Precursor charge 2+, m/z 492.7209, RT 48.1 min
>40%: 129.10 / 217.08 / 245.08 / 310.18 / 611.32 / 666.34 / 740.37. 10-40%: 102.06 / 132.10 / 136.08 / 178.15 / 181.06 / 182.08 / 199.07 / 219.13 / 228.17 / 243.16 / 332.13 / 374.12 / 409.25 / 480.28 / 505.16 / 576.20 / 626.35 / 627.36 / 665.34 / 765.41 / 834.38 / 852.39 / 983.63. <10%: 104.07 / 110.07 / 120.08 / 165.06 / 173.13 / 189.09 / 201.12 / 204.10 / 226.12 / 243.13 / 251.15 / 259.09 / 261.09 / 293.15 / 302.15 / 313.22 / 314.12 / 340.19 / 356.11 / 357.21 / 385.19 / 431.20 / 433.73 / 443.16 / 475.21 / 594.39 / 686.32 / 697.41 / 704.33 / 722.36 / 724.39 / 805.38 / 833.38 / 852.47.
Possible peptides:
1) DEEMAVKY (0.99)
Mods: none; Theoretical neutral mass: 983.4270 Da; Error: +0.3 ppm; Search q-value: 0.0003; Source protein: Serine/threonine-protein kinase greatwall (MASTL, Q96GX5); Protein's organism: Homo sapiens
Assignments:
  102.06 Imm-E
  136.08 Imm-Y
  182.08 y1
  217.08 a2
  228.17 internal-VK
  245.08 b2
  259.09 internal-EE
  261.09 internal-EM
  293.15 y2-NH3
  302.15 internal-MAV
  310.18 y2
  314.12 internal-EMA-H2O
  332.13 internal-EMA
  356.11 b3-H2O
  374.12 b3
  409.25 y3
  431.20 internal-EMAV
  480.28 y4
  505.16 b4
  576.20 b5
  611.32 y5
  722.36 y6-H2O
  740.37 y6
  852.39 y7-NH3

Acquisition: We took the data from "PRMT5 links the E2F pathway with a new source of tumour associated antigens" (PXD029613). Source species: Homo sapiens. Sample conditions: strain: HCT116; material: colon cancer cells. Protease treatment was omitted before the peptides were measured. Instrument: Orbitrap Fusion Lumos.